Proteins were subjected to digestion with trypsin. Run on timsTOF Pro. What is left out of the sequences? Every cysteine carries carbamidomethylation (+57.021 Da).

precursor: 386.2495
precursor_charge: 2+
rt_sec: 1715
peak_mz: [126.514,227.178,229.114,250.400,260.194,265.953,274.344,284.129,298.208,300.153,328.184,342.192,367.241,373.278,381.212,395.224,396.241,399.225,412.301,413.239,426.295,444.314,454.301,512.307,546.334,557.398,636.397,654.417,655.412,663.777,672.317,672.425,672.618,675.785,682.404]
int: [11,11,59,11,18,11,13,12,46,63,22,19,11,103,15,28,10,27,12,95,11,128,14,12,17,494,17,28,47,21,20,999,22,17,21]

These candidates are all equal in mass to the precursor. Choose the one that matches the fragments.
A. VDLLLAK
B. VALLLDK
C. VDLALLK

C
Totals of matched b and y ions: 4 for A, 1 for B and 8 for C.

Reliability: confident
Peaks accounted for:
  260.194 y2
  298.208 internal LAL
  300.153 internal DLA
  328.184 b3
  373.278 y3
  381.212 b4-18
  399.225 b4
  413.239 internal DLAL
  444.314 y4
  512.307 b5
  557.398 y5
  654.417 y6-18
  672.425 y6